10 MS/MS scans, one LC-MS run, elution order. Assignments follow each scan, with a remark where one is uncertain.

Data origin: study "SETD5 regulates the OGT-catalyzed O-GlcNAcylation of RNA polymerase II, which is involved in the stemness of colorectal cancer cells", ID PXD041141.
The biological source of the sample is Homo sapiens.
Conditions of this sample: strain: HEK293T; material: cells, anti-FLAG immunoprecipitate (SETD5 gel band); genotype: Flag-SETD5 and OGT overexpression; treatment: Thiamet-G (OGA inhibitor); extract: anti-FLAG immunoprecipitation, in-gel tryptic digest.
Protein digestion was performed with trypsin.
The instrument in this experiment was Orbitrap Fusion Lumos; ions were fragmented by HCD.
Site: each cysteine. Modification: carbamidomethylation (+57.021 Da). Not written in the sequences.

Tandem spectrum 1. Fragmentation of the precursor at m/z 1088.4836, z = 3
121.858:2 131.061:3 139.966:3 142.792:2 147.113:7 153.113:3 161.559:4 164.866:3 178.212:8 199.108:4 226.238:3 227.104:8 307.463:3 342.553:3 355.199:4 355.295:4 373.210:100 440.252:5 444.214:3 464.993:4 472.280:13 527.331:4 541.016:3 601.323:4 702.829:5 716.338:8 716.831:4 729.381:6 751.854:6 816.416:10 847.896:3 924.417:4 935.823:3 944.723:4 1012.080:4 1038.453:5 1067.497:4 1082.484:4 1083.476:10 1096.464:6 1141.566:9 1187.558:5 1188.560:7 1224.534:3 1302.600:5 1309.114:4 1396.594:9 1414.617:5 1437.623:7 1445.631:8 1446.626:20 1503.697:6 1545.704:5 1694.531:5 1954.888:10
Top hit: RKELEM[+15.9949]EQQNEASEENN[+0.9840]DQQSQEVPEK
Est. probability: 70%
Could also be: RKELEM[+15.9949]EQQNEASEEN[+0.9840]NDQQSQEVPEK (confidence 20%); RKELEM[+15.9949]EQQNEASEENNDQQSQEVPEK as its M+1 isotope (confidence 5%)
Protein: Histone-lysine N-methyltransferase SETD5 (SETD5, Q9C0A6)
Location: 446-472
Fragment matches under the best match: 147.113 y1; 199.108 internal-PE-CO; 227.104 internal-PE; 355.199 y3-H2O; 373.210 y3; 444.214 internal-SQEV; 472.280 y4; 527.331 b4; 601.323 y5; 716.338 b11^2+; 729.381 y6; 751.854 b12^2+; 816.416 y7; 924.417 b15^2+; 1038.453 y18^2+; 1082.484 p-H2O^3+; 1096.464 b18^2+; 1187.558 y10; 1188.560 b9; 1224.534 b20^2+; 1302.600 b10; 1396.594 b23^2+; 1414.617 b11-NH3; 1437.623 b24-NH3^2+; 1545.704 y13

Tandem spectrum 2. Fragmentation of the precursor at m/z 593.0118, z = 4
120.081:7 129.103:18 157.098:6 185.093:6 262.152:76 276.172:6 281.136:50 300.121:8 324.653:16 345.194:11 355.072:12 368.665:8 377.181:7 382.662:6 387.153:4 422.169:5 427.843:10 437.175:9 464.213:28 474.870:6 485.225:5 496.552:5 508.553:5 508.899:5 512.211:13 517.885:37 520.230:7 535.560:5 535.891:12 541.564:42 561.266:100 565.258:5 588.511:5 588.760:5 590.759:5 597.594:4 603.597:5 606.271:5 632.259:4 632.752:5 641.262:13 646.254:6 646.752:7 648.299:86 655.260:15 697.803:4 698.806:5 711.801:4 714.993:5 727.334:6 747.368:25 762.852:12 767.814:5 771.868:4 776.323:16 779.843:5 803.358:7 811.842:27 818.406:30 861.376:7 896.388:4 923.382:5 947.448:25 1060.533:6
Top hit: KFS[+79.9663]PSHSSM[+15.9949]SHLEAVSPSDSR
Est. probability: 80%
Could also be: KFSPS[+79.9663]HSSM[+15.9949]SHLEAVSPSDSR (confidence 5%); KFS[+79.9663]PSHSSMSH[+15.9949]LEAVSPSDSR (confidence 5%)
Protein: Histone-lysine N-methyltransferase SETD5 (SETD5, Q9C0A6)
Location: 1129-1149
Fragment matches under the best match: 120.081 immonium F; 157.098 internal-PS-CO; 185.093 internal-PS; 262.152 y2; 276.172 b2; 281.136 y5^2+; 300.121 internal-PSD; 324.653 y6^2+; 345.194 b3-H3PO4; 377.181 y3; 382.662 b6^2+; 387.153 internal-SPSD; 437.175 b11^3+; 464.213 y4; 474.870 b12^3+; 517.885 b13^3+; 541.564 b14^3+; 561.266 y5; 588.511 p-H2O^4+; 588.760 p-NH3^4+; 603.597 b16^3+; 606.271 b11-H3PO4^2+; 646.254 b11-H2O^2+; 646.752 b11-NH3^2+; 648.299 y6; 655.260 b11^2+; 711.801 b12^2+; 727.334 b13-H3PO4^2+; 747.368 y7; 762.852 b14-H3PO4^2+; 767.814 b13-NH3^2+; 776.323 b13^2+; 811.842 b14^2+; 818.406 y8; 861.376 b15^2+; 947.448 y9; 1060.533 y10

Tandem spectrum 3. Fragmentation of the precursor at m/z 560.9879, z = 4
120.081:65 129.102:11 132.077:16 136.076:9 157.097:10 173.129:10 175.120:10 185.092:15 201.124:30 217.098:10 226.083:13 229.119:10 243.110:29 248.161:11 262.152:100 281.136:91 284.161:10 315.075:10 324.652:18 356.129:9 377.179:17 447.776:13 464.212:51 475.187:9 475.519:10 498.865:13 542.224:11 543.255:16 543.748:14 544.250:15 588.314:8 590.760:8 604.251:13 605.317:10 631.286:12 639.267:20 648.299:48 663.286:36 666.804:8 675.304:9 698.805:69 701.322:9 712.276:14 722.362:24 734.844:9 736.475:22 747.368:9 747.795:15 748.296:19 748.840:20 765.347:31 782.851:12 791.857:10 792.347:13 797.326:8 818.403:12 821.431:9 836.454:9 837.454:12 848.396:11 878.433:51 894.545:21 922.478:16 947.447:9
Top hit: FS[+79.9663]PSHSSM[+15.9949]SHLEAVSPSDSR
Est. probability: 70%
Could also be: FS[+79.9663]PSH[+15.9949]SSMSHLEAVSPSDSR (confidence 5%); FS[+79.9663]PSHSSMSH[+15.9949]LEAVSPSDSR (confidence 5%)
Fragment matches under the best match: 120.081 immonium F; 157.097 internal-PS-CO; 175.120 y1; 185.092 internal-PS; 217.098 b2-H3PO4; 262.152 y2; 281.136 y5^2+; 284.161 internal-VSP; 315.075 b2; 324.652 y6^2+; 377.179 y3; 464.212 y4; 475.187 b12^3+; 475.519 b12^3+ iso1; 498.865 b13^3+; 542.224 b10-H3PO4^2+; 543.255 y5-H2O; 648.299 y6; 663.286 b12-H3PO4^2+; 698.805 b13-H3PO4^2+; 712.276 b12^2+; 747.368 y7; 747.795 b13^2+; 748.296 b13^2+ iso1; 791.857 b15-H3PO4^2+; 797.326 b14^2+; 818.403 y8; 947.447 y9

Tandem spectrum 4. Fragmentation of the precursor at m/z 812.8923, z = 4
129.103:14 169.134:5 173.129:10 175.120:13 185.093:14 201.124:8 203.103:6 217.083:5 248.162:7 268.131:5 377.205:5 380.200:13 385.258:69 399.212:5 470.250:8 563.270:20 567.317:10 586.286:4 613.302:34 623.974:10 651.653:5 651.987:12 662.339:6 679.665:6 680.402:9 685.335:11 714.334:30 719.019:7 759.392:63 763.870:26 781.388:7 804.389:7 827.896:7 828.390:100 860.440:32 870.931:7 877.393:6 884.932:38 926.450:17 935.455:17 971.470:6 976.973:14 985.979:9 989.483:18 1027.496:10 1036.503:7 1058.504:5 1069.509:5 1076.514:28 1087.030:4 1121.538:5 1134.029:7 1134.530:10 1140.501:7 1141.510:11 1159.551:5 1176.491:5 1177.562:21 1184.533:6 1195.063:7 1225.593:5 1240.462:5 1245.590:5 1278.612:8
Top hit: RRDQPLEQSN[+0.9840]SDVEITTTTSETPVGEETK
Est. probability: 85%
Could also be: RRDQ[+0.9840]PLEQSNSDVEITTTTSETPVGEETK (confidence 5%); RRDQPLEQ[+0.9840]SNSDVEITTTTSETPVGEETK (confidence 5%)
Error: +2.2 ppm
Share of listed intensity explained: 69%
Protein: Histone-lysine N-methyltransferase SETD5 (SETD5, Q9C0A6)
Location: 531-559
Order taken from the database: R1-N10, S11-D12, G25-E26, T28-K29
Fragment matches under the best match: 129.103 y1-H2O; 185.093 internal-TT-H2O; 203.103 internal-TT; 217.083 internal-SE; 248.162 y2; 377.205 y3; 380.200 y7^2+; 563.270 y5; 613.302 b10^2+; 623.974 b16^3+; 662.339 y6; 714.334 b12^2+; 759.392 y7; 763.870 b13^2+; 828.390 b14^2+; 860.440 y8; 884.932 b15^2+; 926.450 b16-H2O^2+; 935.455 b16^2+; 971.470 y9-H2O; 976.973 b17-H2O^2+; 985.979 b17^2+; 989.483 y9; 1027.496 b18-H2O^2+; 1036.503 b18^2+; 1058.504 y10-H2O; 1076.514 y10; 1087.030 b19^2+; 1121.538 b20-H2O^2+; 1159.551 y11-H2O; 1177.562 y11; 1195.063 b21^2+; 1225.593 b10; 1245.590 b22^2+; 1278.612 y12

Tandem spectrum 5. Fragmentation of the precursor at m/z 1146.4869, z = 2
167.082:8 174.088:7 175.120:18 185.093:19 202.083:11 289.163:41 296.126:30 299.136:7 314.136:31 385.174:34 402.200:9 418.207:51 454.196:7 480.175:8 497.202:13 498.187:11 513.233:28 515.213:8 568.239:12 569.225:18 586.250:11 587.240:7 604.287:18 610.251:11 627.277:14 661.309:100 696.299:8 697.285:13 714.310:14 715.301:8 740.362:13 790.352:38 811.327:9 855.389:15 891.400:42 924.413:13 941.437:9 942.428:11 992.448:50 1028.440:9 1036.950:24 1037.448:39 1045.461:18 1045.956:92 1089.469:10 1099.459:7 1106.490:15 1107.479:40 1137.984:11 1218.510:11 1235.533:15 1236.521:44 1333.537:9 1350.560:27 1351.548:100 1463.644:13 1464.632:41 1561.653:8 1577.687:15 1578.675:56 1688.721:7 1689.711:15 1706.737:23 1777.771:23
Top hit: NSPSEAQNLDEN[+0.9840]TTEGWENR
Est. probability: 98%
Error: +0.8 ppm
Share of listed intensity explained: 86%
Protein: Histone-lysine N-methyltransferase SETD5 (SETD5, Q9C0A6)
Location: 190-209
Order taken from the database: S4-E5
Fragment matches: 167.082 internal-SP-H2O; 174.088 a2; 175.120 y1; 185.093 internal-SP; 202.083 b2; 289.163 y2; 296.126 internal-PSE-H2O; 299.136 b3; 314.136 internal-PSE; 385.174 internal-PSEA; 418.207 y3; 497.202 b5-H2O; 498.187 b5-NH3; 513.233 internal-PSEAQ; 515.213 b5; 568.239 b6-H2O; 569.225 b6-NH3; 586.250 b6; 604.287 y4; 610.251 y10-NH3^2+; 627.277 internal-PSEAQN; 661.309 y5; 696.299 b7-H2O; 697.285 b7-NH3; 714.310 b7; 790.352 y6; 811.327 b8-NH3; 891.400 y7; 924.413 b9-NH3; 941.437 b9; 992.448 y8; 1036.950 y18-H2O^2+; 1037.448 y18-NH3^2+; 1045.956 y18^2+; 1089.469 y19^2+; 1107.479 y9; 1137.984 p-NH3^2+; 1218.510 y10-H2O; 1236.521 y10; 1333.537 y11-H2O; 1351.548 y11; 1464.632 y12; 1561.653 y13-NH3; 1578.675 y13; 1689.711 y14-NH3; 1706.737 y14; 1777.771 y15

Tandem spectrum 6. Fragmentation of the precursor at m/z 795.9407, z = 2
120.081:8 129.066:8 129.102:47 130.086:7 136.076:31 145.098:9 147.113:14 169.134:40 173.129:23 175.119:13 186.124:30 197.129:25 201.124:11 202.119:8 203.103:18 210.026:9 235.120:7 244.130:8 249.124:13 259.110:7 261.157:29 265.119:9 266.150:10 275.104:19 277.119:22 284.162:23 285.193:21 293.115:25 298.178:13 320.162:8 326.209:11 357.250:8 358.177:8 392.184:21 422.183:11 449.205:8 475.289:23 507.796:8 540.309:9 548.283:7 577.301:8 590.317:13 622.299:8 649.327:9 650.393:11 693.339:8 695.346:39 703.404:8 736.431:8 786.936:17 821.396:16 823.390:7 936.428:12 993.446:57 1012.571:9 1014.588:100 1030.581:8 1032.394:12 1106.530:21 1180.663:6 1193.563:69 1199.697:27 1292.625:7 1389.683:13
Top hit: none found

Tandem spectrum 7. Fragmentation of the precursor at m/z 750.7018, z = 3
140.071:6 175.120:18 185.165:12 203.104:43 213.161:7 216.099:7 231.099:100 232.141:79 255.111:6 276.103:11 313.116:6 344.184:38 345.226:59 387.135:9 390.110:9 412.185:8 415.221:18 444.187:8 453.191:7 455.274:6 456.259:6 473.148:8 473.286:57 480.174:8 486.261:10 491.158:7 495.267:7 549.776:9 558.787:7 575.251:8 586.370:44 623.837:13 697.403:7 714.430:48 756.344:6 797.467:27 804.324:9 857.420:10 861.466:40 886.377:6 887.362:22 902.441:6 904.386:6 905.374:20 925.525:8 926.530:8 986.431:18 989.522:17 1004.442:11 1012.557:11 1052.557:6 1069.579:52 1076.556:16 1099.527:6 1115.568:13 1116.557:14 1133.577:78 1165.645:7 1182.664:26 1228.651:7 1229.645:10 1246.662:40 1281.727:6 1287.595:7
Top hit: TELACN[+0.9840]NTVIGSQM[+15.9949]QLQLGR
Est. probability: 50%
Could also be: TELACNN[+0.9840]TVIGSQM[+15.9949]QLQLGR (confidence 45%)
Protein: Histone-lysine N-methyltransferase SETD5 (SETD5, Q9C0A6)
Location: 256-275
Fragment matches under the best match: 175.120 y1; 185.165 internal-VI-CO; 203.104 a2; 213.161 internal-VI; 216.099 internal-NT; 231.099 b2; 232.141 y2; 276.103 internal-QM[+15.9949]; 344.184 b3; 345.226 y3; 390.110 internal-CN[+0.9840]N; 415.221 b4; 455.274 y4-H2O; 456.259 y4-NH3; 473.286 y4; 491.158 internal-CN[+0.9840]NT; 495.267 y8^2+; 575.251 b5; 586.370 y5; 623.837 y11^2+; 697.403 y6-NH3; 714.430 y6; 797.467 y7-CH4SO; 804.324 b7; 861.466 y7; 887.362 b8-H2O; 905.374 b8; 925.525 y8-CH4SO; 926.530 y8-CH4SO iso1; 986.431 b9-H2O; 989.522 y8; 1004.442 b9; 1012.557 y9-CH4SO; 1069.579 y10-CH4SO; 1076.556 y9; 1115.568 y10-H2O; 1116.557 y10-NH3; 1133.577 y10; 1182.664 y11-CH4SO; 1228.651 y11-H2O; 1229.645 y11-NH3; 1246.662 y11; 1281.727 y12-CH4SO

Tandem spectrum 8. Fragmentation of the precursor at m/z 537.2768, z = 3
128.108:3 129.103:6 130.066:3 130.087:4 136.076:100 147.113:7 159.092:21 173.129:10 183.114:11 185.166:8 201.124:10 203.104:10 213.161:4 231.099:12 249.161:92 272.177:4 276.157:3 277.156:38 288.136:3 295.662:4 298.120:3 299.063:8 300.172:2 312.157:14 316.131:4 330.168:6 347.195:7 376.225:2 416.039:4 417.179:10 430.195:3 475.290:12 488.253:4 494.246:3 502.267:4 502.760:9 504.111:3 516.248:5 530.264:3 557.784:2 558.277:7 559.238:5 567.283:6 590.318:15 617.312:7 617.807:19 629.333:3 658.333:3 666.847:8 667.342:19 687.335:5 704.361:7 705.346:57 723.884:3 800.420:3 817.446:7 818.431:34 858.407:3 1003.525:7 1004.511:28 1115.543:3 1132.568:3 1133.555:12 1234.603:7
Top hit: YLVTEWLN[+0.9840]DKAEK
Est. probability: 98%
Error: +3.1 ppm
Share of listed intensity explained: 87%
Protein: Histone-lysine N-methyltransferase SETD5 (SETD5, Q9C0A6)
Location: 702-714
Order taken from the database: none
Fragment matches: 129.103 y1-H2O; 130.087 y1-NH3; 136.076 immonium Y; 147.113 y1; 159.092 immonium W; 173.129 internal-VT-CO; 183.114 internal-VT-H2O; 185.166 internal-LV-CO; 201.124 internal-VT; 203.104 internal-TE-CO; 213.161 internal-LV; 231.099 internal-TE; 249.161 a2; 272.177 internal-WL-CO; 276.157 y2; 277.156 b2; 288.136 internal-EW-CO; 295.662 y5^2+; 298.120 internal-EW-H2O; 300.172 internal-WL; 316.131 internal-EW; 330.168 y3-NH3; 347.195 y3; 376.225 b3; 417.179 internal-TEW; 430.195 internal-N[+0.9840]DKA; 475.290 y4; 494.246 y8-NH3^2+; 502.760 y8^2+; 516.248 internal-VTEW; 530.264 internal-TEWL; 558.277 y9-H2O^2+; 567.283 y9^2+; 590.318 y5; 617.807 y10^2+; 658.333 y11-H2O^2+; 667.342 y11^2+; 687.335 y6-H2O; 705.346 y6; 723.884 y12^2+; 800.420 y7-H2O; 818.431 y7; 1004.511 y8; 1115.543 y9-H2O; 1133.555 y9; 1234.603 y10

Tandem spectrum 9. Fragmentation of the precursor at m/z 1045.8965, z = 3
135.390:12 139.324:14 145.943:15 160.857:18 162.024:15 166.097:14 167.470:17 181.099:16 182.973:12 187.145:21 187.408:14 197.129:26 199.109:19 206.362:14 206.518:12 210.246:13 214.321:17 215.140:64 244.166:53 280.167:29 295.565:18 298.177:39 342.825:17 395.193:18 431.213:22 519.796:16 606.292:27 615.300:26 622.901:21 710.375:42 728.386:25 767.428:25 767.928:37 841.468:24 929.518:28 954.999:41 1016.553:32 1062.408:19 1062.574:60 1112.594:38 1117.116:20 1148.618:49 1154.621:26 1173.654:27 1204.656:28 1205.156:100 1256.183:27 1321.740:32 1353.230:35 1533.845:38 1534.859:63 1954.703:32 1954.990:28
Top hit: ITTDPTVLATTLN[+0.9840]M[+15.9949]LPGLIHSPLICTTPK
Est. probability: 85%
Error: +2.2 ppm
Share of listed intensity explained: 50%
Protein: Histone-lysine N-methyltransferase SETD5 (SETD5, Q9C0A6)
Location: 725-753
Order taken from the database: I1-T2, T3-D4, P5-V7, T10-L12, N13-L15, P16-H20, P22-I24, C25-T27, P28-K29
Fragment matches: 181.099 internal-PT-H2O; 187.145 a2; 197.129 b2-H2O; 199.109 internal-PT; 215.140 b2; 244.166 y2; 298.177 b3-H2O; 431.213 b4; 606.292 y5; 710.375 b7-H2O; 728.386 b7; 767.428 y14^2+; 767.928 y14^2+ iso1; 841.468 b8; 929.518 y8; 954.999 y17^2+; 1016.553 y9; 1112.594 y20^2+; 1204.656 y22^2+; 1353.230 y25^2+; 1533.845 y14; 1534.859 y14 iso1

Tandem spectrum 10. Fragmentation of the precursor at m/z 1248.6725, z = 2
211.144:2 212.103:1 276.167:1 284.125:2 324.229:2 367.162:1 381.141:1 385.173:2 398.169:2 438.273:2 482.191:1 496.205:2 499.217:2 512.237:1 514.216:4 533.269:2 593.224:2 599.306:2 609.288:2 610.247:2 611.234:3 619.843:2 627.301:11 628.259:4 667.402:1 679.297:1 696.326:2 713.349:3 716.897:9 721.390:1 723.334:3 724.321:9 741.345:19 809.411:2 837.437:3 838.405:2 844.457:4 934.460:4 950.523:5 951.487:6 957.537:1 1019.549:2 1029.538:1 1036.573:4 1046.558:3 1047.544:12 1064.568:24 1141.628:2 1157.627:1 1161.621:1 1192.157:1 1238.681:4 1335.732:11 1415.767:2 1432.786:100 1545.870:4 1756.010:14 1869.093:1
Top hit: NPN[+0.9840]ATELPLLPPPPSLPTIGAETR
Est. probability: 95%
Error: +1.3 ppm
Share of listed intensity explained: 90%
Protein: Histone-lysine N-methyltransferase SETD5 (SETD5, Q9C0A6)
Location: 417-440
Order taken from the database: N1-P2, N3-A4, P14-S15, P17-I19, G20-E22, T23-R24
Fragment matches: 211.144 internal-LP; 212.103 b2; 276.167 y2; 284.125 internal-PN[+0.9840]A; 324.229 internal-LPL; 381.141 b4-NH3; 385.173 internal-PN[+0.9840]AT; 398.169 b4; 482.191 b5-NH3; 499.217 b5; 514.216 internal-PN[+0.9840]ATE; 533.269 y5; 610.247 b6-H2O; 611.234 b6-NH3; 619.843 y12^2+; 627.301 internal-PN[+0.9840]ATEL; 628.259 b6; 713.349 a7; 716.897 y14^2+; 723.334 b7-H2O; 724.321 b7-NH3; 741.345 b7; 838.405 b8; 844.457 y8; 934.460 b9-NH3; 951.487 b9; 957.537 y9; 1036.573 a10; 1046.558 b10-H2O; 1047.544 b10-NH3; 1064.568 b10; 1141.628 y11; 1161.621 b11; 1238.681 y12; 1335.732 y13; 1415.767 y14-NH3; 1432.786 y14; 1545.870 y15; 1756.010 y17; 1869.093 y18